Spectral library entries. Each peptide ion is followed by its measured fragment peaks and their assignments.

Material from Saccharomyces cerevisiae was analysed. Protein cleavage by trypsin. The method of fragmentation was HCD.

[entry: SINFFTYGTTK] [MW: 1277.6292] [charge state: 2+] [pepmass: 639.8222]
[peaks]
101.07 = 16 / 102.06 = 5 / 107.82 = 5 / 110.07 = 12 / 120.08 = 41 <imm(F)>
129.10 = 24 <y1-H2O> / 130.09 = 11 <y1-NH3> / 136.08 = 13 <imm(Y)> / 143.12 = 17 / 147.11 = 19 <y1>
169.13 = 26 / 173.13 = 100 <a2> / 175.12 = 7 / 187.15 = 7 / 197.13 = 9
201.12 = 35 <b2> / 207.11 = 6 / 212.10 = 5 / 226.16 = 14 / 234.13 = 16
248.16 = 7 <y2> / 256.13 = 5 / 315.17 = 10 <b3> / 326.18 = 5 / 341.22 = 22
406.23 = 13 <y4> / 442.27 = 10 / 569.29 = 13 <y5> / 617.78 = 12 / 632.88 = 8
668.44 = 6 / 670.34 = 17 <y6> / 682.41 = 7 / 767.51 = 9 / 799.41 = 6 <y7-H2O>
817.41 = 27 <y7> / 964.49 = 15 <y8> / 1039.63 = 10 / 1040.62 = 8 / 1078.53 = 23 <y9>
Probability correct: 99%

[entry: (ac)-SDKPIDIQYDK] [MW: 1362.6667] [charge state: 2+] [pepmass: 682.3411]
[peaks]
101.07 = 5 <imm(Q)> / 110.07 = 4 / 120.08 = 4 / 129.10 = 100 <y1-H2O> / 129.12 = 5
130.09 = 8 <y1-NH3> / 136.08 = 15 <imm(Y)> / 147.11 = 14 <y1> / 173.13 = 4 / 183.15 = 4 <internal PI-CO>
211.14 = 4 <internal PI> / 226.12 = 30 / 242.15 = 4 <internal IQ> / 244.13 = 16 <y2-H2O> / 249.16 = 9
262.14 = 14 <y2> / 277.15 = 5 / 326.17 = 10 <internal PID> / 337.15 = 4 / 349.17 = 5
355.16 = 5 <b3-H2O> / 388.18 = 4 / 406.20 = 25 / 425.20 = 10 <y3> / 439.25 = 6 <internal PIDI>
519.28 = 4 / 535.25 = 4 <y4-H2O> / 536.23 = 9 <y4-NH3> / 553.26 = 7 <y4> / 567.31 = 8
664.32 = 6 / 666.35 = 14 <y5> / 698.33 = 8 <b6> / 730.38 = 6 <internal PIDIQY> / 781.38 = 9 <y6>
845.39 = 4 / 894.45 = 7 <y7> / 904.41 = 7 / 991.26 = 3 / 991.51 = 61 <y8>
Probability correct: 99%